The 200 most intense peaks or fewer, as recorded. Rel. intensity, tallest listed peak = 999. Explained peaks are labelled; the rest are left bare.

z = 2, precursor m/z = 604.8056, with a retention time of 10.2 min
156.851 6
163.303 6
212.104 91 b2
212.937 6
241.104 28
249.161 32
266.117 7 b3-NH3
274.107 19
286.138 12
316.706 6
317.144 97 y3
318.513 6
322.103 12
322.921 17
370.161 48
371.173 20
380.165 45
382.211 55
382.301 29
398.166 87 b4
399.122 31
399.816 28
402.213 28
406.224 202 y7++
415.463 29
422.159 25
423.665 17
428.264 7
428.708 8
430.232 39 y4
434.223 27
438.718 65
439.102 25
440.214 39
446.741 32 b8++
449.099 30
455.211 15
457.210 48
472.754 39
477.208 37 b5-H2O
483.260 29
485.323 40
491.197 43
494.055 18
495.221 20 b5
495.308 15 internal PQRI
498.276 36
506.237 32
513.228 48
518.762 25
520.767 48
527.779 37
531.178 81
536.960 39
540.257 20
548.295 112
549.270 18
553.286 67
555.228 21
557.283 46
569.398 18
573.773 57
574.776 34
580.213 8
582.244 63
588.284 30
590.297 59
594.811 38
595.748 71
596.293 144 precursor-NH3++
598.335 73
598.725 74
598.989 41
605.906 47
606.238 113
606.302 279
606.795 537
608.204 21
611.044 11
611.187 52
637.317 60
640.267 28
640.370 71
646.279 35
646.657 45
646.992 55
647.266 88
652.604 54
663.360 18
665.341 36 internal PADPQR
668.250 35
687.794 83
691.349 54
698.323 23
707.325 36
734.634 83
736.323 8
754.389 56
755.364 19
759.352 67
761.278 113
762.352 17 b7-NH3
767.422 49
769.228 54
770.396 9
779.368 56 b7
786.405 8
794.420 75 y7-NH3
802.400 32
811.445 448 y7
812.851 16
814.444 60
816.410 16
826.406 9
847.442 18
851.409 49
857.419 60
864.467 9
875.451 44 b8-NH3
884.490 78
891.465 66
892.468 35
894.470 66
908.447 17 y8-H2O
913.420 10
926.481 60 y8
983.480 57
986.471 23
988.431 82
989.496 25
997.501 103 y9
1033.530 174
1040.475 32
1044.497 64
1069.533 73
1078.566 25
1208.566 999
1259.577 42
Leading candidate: NPADPQRIPSN
How sure: 0.98
Also possible: none close
Mods: none
Calculated mass: 1207.5945 Da
Mass error: +1.7 ppm
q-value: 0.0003
Protein's organism: Homo sapiens
Cleavage: one end was not made by the enzyme

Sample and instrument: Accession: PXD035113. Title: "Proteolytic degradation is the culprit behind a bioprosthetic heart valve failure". In terms of species, the sample is from Homo sapiens. The protein sample was treated with trypsin for digestion. Run on maXis.